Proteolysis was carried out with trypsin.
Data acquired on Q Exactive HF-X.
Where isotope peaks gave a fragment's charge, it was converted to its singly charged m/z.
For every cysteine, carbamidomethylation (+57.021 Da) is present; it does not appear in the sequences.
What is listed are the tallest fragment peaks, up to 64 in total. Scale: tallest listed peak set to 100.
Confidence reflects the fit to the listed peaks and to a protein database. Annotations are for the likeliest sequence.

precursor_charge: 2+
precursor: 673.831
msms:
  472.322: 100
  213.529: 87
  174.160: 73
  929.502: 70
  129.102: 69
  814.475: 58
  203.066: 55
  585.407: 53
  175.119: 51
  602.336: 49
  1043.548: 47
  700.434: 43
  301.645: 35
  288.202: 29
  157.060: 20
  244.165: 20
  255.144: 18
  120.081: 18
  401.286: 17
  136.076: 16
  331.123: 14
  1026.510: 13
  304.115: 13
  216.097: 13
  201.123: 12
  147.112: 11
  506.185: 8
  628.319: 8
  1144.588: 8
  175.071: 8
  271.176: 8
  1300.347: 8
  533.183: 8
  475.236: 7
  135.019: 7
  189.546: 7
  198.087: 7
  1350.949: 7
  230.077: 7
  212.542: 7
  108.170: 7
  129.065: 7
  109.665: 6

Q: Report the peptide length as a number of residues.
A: It has 12 residues.

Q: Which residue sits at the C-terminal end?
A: The residue is arginine (R).

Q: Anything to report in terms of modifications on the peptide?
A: Nope.

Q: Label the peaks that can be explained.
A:
  175.119 y1 +R
  288.202 y2 +L
  401.286 y3 +L
  472.322 y4 +A
  585.407 y5 +I
  700.434 y6 +D
  814.475 y7 +N
  929.502 y8 +D
  1043.548 y9 +N
  1144.588 y10 +T
  203.066 b2 +SD
  304.115 b3 +T
  533.183 b5 +ND
  271.176 y2-NH3
  175.071 a2
  198.087 TN-H2O internal
  216.097 TN internal
  230.077 ND internal
  331.123 DTN internal

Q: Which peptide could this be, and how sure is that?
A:
#1 SDTNDNDIALLR 0.99

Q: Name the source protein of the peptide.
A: Vitamin K-dependent protein C (proc.S, Q7SY86), residues 276 to 287 (shared; other genes: 1).